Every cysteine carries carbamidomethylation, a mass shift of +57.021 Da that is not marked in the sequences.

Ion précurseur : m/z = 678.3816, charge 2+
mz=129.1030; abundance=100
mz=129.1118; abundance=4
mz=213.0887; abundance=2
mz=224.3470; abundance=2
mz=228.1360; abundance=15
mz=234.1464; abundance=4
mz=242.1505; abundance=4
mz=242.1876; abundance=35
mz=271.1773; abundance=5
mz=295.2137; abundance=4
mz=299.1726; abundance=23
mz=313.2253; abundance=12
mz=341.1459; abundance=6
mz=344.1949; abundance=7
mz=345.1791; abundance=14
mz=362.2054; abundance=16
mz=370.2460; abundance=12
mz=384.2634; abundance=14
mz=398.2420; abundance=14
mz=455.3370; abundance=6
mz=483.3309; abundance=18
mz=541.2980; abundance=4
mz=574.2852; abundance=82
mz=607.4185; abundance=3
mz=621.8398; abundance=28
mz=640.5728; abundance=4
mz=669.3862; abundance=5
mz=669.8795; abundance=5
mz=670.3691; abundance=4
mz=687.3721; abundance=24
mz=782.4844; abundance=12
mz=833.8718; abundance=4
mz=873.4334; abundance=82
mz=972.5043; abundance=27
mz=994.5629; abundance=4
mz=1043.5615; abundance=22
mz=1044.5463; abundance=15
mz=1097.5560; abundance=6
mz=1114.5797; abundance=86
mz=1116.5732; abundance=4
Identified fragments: 234.1464 y2+ +SK, 362.2054 y3+ +Q, 574.2852 y5+ +PD, 687.3721 y6+ +L, 873.4334 y8+ +GE, 972.5043 y9+ +V, 1114.5797 y11+ +AA, 621.8398 y12++ +K, 242.1876 b2+ +LK, 313.2253 b3+ +A, 384.2634 b4+ +A, 483.3309 b5+ +V, 782.4844 b8+ +GEL, 994.5629 b10+ +PD, 129.1030 y1-H2O+, 344.1949 y3-H2O+, 345.1791 y3-NH3+, 1097.5560 y11-NH3+, 295.2137 b3-H2O+, 455.3370 a5+, 213.0887 internal-PD, 228.1360 internal-AVG, 242.1505 internal-AAV, 271.1773 internal-KAA, 299.1726 internal-AAVG, 341.1459 internal-PDQ, 370.2460 internal-KAAV
Peptide call: LKAAVGELPDQSK
Reliability: near certain
PTMs: none
Intensity explained: 88%
Species: Homo sapiens

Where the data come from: The sample was obtained from Homo sapiens. Fragmentation by HCD.